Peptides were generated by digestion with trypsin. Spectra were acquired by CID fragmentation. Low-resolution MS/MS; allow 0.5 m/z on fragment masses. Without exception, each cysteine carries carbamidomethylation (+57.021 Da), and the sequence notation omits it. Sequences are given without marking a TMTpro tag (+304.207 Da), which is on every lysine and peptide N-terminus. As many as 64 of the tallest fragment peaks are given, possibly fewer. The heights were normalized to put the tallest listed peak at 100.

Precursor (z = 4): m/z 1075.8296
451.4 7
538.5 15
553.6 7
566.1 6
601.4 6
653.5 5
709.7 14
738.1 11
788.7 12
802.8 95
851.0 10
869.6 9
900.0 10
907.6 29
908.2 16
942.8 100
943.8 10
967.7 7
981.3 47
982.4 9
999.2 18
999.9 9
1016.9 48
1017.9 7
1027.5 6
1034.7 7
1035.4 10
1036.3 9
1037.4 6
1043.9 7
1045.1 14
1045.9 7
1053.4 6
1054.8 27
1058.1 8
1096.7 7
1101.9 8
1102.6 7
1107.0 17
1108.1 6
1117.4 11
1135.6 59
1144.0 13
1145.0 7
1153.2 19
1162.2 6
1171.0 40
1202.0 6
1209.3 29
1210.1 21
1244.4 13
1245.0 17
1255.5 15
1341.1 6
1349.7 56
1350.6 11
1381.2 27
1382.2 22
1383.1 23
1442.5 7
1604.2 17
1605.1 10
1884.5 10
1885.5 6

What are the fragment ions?
y21³⁺ or y11²⁺ 942.8, b9²⁺ 802.8, y16²⁺ 1135.6, y20²⁺ 1349.7, b13²⁺ 1016.9, b12²⁺ 981.3, y17²⁺ 1171.0, b11²⁺ 907.6, b18²⁺ 1209.3, y12²⁺ or y23-H2O³⁺ 999.2, y15²⁺ or b23³⁺ 1107.0, y2 538.5, b14²⁺ 1045.1, b7²⁺ 709.7, y18²⁺ 1244.4, b8²⁺ or y15³⁺ 738.1, b16²⁺ 1117.4, y20³⁺ 900.0, b10²⁺ 851.0, y5 869.6, y13²⁺ 1034.7, a4 1102.6, y22²⁺ 1442.5, y7 1096.7, y1 451.4, b3 967.7, b5²⁺ 601.4, b4²⁺ 566.1, y3 653.5

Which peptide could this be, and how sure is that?
TKEYASEGEPLFAGGSAIPKEENLSEDSK (0.99)

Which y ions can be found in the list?
y1, y2, y3, y5, y7, y13, y16, y17, y18, y20 and y22.

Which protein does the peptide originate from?
Sex comb on midleg-like protein 2 (SCML2, Q9UQR0), residues 517 to 545.

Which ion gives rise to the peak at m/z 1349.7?
Ion: y20²⁺. m/z: 1349.7. Corresponds to the last 20 residues (PLFAGGSAIPKEENLSEDSK), charge 2+.

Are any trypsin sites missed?
n = 2; after K2 and K20.